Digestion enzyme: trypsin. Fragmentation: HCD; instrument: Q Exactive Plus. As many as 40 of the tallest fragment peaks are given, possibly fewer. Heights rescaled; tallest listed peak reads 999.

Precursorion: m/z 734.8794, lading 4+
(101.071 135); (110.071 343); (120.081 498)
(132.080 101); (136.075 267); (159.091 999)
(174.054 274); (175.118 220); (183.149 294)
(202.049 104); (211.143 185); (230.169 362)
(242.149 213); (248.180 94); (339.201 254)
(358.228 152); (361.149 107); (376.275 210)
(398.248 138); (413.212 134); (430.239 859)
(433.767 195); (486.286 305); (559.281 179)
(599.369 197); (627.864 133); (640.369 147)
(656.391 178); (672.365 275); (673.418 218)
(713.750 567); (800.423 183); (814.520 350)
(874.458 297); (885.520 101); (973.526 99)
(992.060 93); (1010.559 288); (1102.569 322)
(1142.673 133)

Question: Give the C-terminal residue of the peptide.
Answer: R, that is, arginine.

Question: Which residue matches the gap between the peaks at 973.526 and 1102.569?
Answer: Taking the difference yields 129.043, in agreement with glutamate (E), residue mass 129.043.

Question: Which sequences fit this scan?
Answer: (tmt)-QQLGW(diox)VEWLQYSFPLQLEPSAR
Confidence: 90%

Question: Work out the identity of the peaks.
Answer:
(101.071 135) immonium Q; (110.071 343) ?; (120.081 498) immonium F
(132.080 101) ?; (136.075 267) immonium Y; (159.091 999) immonium W
(174.054 274) ?; (175.118 220) y1; (183.149 294) internal PL-CO
(202.049 104) ?; (211.143 185) internal PL; (230.169 362) whole tag
(242.149 213) internal QL; (248.180 94) ?; (339.201 254) internal PLQ
(358.228 152) b1; (361.149 107) ?; (376.275 210) ?
(398.248 138) ?; (413.212 134) y4-NH3; (430.239 859) y4
(433.767 195) ?; (486.286 305) b2; (559.281 179) y5
(599.369 197) b3; (627.864 133) ?; (640.369 147) ?
(656.391 178) b4; (672.365 275) y6; (673.418 218) ?
(713.750 567) ?; (800.423 183) y7; (814.520 350) ?
(874.458 297) b5; (885.520 101) ?; (973.526 99) b6
(992.060 93) ?; (1010.559 288) y9; (1102.569 322) b7
(1142.673 133) ?

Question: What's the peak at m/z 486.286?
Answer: It is b2 at m/z 486.286: the first 2 residues (QQ), charge 1+.

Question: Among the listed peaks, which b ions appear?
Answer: b1, b2, b3, b4, b5, b6 and b7.

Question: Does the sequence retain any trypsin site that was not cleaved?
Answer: Missed cleavages: none.

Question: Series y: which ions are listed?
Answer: y1, y4, y5, y6, y7 and y9.